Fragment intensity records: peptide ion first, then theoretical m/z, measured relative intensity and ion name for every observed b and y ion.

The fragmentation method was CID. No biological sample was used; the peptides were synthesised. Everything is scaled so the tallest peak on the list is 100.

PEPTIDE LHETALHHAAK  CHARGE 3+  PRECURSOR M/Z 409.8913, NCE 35
126.079 1 b2²⁺
145.097 1 y3²⁺
147.113 7 y1
213.627 6 y4²⁺
218.150 2 y2
241.124 1 b4²⁺
251.150 53 b2
276.642 1 b5²⁺
282.156 11 y5²⁺
289.187 6 y3
333.184 1 b6²⁺
338.698 5 y6²⁺
374.217 3 y7²⁺
380.193 11 b3
401.714 14 b7²⁺
424.741 15 y8²⁺
426.246 23 y4
481.241 6 b4
489.262 100 y9²⁺
505.762 22 b9²⁺
541.281 72 b10²⁺
552.278 10 b5
557.791 46 y10²⁺
563.305 15 y5
665.362 9 b6
676.389 3 y6
747.426 1 y7
802.421 3 b7
848.474 1 y8
977.516 1 y9
1010.517 1 b9

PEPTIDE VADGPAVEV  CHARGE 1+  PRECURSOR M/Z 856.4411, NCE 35
247.129 1 y2
286.140 1 b3
343.161 1 b4
346.197 1 y3
417.234 1 y4
440.214 17 b5
511.251 19 b6
514.287 13 y5
571.309 12 y6
610.320 100 b7
686.336 16 y7
739.362 68 b8
757.373 2 y8

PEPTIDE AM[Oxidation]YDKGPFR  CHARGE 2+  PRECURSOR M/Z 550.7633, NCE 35
175.119 8 y1
219.080 20 b2
302.682 5 y5²⁺
313.136 1 b5²⁺
322.187 2 y2
341.647 1 b6²⁺
360.195 3 y6²⁺
382.143 7 b3
390.173 2 b7²⁺
419.240 17 y3
441.727 57 y7²⁺
476.262 100 y4
497.170 29 b4
515.245 32 y8²⁺
604.357 89 y5
625.265 4 b5
682.286 4 b6
719.383 38 y6
779.339 1 b7
882.447 69 y7
926.408 6 b8
1029.482 1 y8

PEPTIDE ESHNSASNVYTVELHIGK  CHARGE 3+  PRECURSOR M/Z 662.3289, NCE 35
204.134 9 y2
217.082 3 b2
278.112 1 b5²⁺
284.184 4 y5²⁺
317.218 18 y3
354.141 6 b3
357.146 4 b7²⁺
398.240 12 y7²⁺
414.168 13 b8²⁺
448.764 28 y8²⁺
454.277 59 y4
463.702 20 b9²⁺
468.184 6 b4
530.295 100 y9²⁺
545.233 13 b10²⁺
555.216 16 b5
567.361 43 y5
579.830 25 y10²⁺
595.757 16 b11²⁺
626.253 25 b6
636.851 39 y11²⁺
645.291 74 b12²⁺
680.367 11 y12²⁺
696.404 72 y6
709.813 6 b13²⁺
713.285 6 b7
759.402 28 y14²⁺
766.355 8 b14²⁺
795.472 65 y7
816.423 51 y15²⁺
827.328 33 b8
834.884 30 b15²⁺
884.952 14 y16²⁺
891.426 34 b16²⁺
896.520 99 y8
919.937 29 b17²⁺
926.396 53 b9
928.469 14 y17²⁺
1059.583 61 y9
1089.460 12 b10
1158.652 2 y10
1190.507 2 b11
1272.695 1 y11
1289.576 1 b12
1359.727 1 y12
1418.618 1 b13
1430.764 1 y13
1531.702 1 b14

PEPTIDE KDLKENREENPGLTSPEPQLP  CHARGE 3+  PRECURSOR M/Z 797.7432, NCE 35
229.155 1 y2
243.158 1 b4²⁺
244.129 2 b2
357.213 1 y3
454.266 6 y4
485.308 5 b4
507.272 3 b8²⁺
583.309 1 y5
614.351 4 b5
628.815 7 b10²⁺
677.341 5 b11²⁺
680.361 5 y6
705.852 6 b12²⁺
728.394 5 b6
762.394 35 b13²⁺
767.393 14 y7
812.918 5 b14²⁺
832.418 10 y15²⁺
856.434 16 b15²⁺
868.441 3 y8
884.495 1 b7
889.439 10 y16²⁺
904.961 4 b16²⁺
969.482 87 b17²⁺
981.525 4 y9
1013.537 3 b8
1018.008 8 y18²⁺
1038.547 2 y10
1074.550 16 y19²⁺
1082.037 79 b19²⁺
1135.599 2 y11
1138.579 100 b20²⁺
1142.580 2 b9
1249.642 1 y12
1256.623 1 b10
1353.676 2 b11
1378.685 1 y13
1410.697 1 b12
1523.781 1 b13

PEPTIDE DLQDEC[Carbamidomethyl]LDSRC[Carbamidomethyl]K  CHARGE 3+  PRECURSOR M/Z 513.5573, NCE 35
147.113 1 y1
229.118 12 b2
232.126 1 y3²⁺
275.642 1 y4²⁺
307.143 1 y2
333.155 1 y5²⁺
357.177 3 b3
389.697 1 y6²⁺
469.713 2 y7²⁺
472.204 1 b4
534.234 6 y8²⁺
550.277 1 y4
591.748 51 y9²⁺
601.246 1 b5
655.777 100 y10²⁺
665.304 1 y5
696.780 1 b11²⁺
712.319 1 y11²⁺
761.277 1 b6
778.388 1 y6
874.361 1 b7
989.388 1 b8
1067.461 1 y8
1182.488 1 y9

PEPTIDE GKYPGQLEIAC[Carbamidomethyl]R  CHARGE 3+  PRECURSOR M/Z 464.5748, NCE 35
168.078 1 y2²⁺
175.097 3 b3²⁺
175.119 3 y1
186.124 12 b2
203.597 2 y3²⁺
252.134 1 b5²⁺
260.139 17 y4²⁺
316.164 15 b6²⁺
324.660 6 y5²⁺
335.150 17 y2
349.187 7 b3
372.706 42 b7²⁺
381.202 25 y6²⁺
406.187 70 y3
437.227 100 b8²⁺
445.232 3 y7²⁺
446.240 5 b4
473.742 1 y8²⁺
493.769 50 b9²⁺
503.261 2 b5
519.271 76 y4
522.269 23 y9²⁺
529.287 12 b10²⁺
603.800 18 y10²⁺
609.303 3 b11²⁺
631.320 17 b6
648.313 40 y5
744.404 11 b7
761.397 11 y6
873.446 11 b8
889.456 1 y7
986.531 1 b9

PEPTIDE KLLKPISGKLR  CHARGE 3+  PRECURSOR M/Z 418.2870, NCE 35
175.119 2 y1
178.139 1 b3²⁺
208.653 1 y3²⁺
237.163 2 y4²⁺
242.186 6 b2
280.679 6 y5²⁺
288.203 4 y2
290.713 1 b5²⁺
337.221 2 y6²⁺
355.270 4 b3
390.771 1 b7²⁺
416.298 1 y3
419.281 1 b8²⁺
449.795 18 y8²⁺
473.319 10 y4
483.329 4 b9²⁺
483.365 4 b4
506.337 38 y9²⁺
539.871 1 b10²⁺
560.352 26 y5
562.879 100 y10²⁺
580.418 1 b5
673.436 2 y6
693.502 1 b6
770.488 30 y7
780.534 1 b7
837.556 1 b8
898.583 1 y8
965.651 1 b9
1011.667 1 y9

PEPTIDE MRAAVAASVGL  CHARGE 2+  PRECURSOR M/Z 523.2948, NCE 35
189.123 27 y2
265.149 1 b5²⁺
288.149 19 b2
288.192 19 y3
300.668 1 b6²⁺
336.187 1 b7²⁺
359.186 1 b3
375.224 25 y4
379.703 14 b8²⁺
429.237 32 b9²⁺
430.223 9 b4
446.261 12 y5
457.747 100 b10²⁺
457.775 100 y10²⁺
517.298 1 y6
529.292 17 b5
600.329 18 b6
616.366 5 y7
671.366 44 b7
687.404 1 y8
758.398 43 b8
758.441 43 y9
857.466 68 b9
914.488 16 b10
914.542 16 y10

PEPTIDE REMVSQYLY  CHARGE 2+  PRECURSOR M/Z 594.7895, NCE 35
182.081 6 y1
258.634 1 b4²⁺
286.151 1 b2
295.165 12 y2
302.150 1 b5²⁺
366.179 1 b6²⁺
417.191 2 b3
447.711 34 b7²⁺
458.229 5 y3
504.253 100 b8²⁺
516.260 11 b4
586.287 8 y4
603.292 2 b5
673.319 6 y5
731.350 13 b6
772.388 1 y6
894.414 46 b7
903.428 1 y7
1007.498 28 b8
1032.471 1 y8